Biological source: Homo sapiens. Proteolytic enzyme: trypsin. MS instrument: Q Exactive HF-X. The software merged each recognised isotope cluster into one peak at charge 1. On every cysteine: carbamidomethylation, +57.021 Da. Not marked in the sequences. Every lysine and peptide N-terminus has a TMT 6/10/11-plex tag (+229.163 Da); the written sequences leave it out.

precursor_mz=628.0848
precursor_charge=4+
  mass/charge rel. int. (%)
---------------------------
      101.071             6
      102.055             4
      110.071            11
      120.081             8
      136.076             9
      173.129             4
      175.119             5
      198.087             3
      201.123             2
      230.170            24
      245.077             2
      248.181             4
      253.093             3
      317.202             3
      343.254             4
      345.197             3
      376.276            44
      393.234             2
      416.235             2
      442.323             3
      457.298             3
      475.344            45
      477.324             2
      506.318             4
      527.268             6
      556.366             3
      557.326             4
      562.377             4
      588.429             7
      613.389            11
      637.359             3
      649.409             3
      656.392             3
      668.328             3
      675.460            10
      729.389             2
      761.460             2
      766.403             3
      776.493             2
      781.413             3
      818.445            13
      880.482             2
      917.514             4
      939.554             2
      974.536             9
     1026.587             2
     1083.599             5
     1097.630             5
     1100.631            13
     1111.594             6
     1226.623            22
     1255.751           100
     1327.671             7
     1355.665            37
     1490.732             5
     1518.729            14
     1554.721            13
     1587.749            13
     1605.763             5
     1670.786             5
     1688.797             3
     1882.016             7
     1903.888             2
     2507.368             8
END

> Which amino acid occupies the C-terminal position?
The residue is lysine (K).

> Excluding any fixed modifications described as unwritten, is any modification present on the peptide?
None to report.

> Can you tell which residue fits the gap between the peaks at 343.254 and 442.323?
Between the peaks lies a gap of 99.069, matching valine (V), for which the residue mass is 99.068.

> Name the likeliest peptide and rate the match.
IVSSSDVGHDEYSTQSLVK
Estimated probability: 0.99
Could also be: -

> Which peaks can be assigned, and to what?
101.07 is imm(Q), 102.06 is imm(E), 110.07 is imm(H), 136.08 is imm(Y), 173.13 is SL-CO internal, 201.12 is SL internal, 230.17 is tag ion, 245.08 is DE internal, 253.09 is HD internal, 343.25 is b1, 376.28 is y1, 442.32 is b2, 475.34 is y2, 588.43 is y3, 675.46 is y4, 818.45 is b6, 917.51 is b7, 974.54 is b8, 1083.60 is a9, 1111.59 is b9, 1226.62 is b10, 1327.67 is a11, 1355.67 is b11, 1490.73 is a12, 1518.73 is b12, 1587.75 is b13-H2O, 1605.76 is b13, 1688.80 is b14-H2O, 1903.89 is b16-H2O

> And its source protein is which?
Spectrin beta chain, non-erythrocytic 1 (SPTBN1, Q01082), residues 766 to 784.

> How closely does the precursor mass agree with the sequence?
Theoretical m/z = 628.0851, thus error = -0.5 ppm.

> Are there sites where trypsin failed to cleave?
None were missed.

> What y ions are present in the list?
y1, y2, y3 and y4.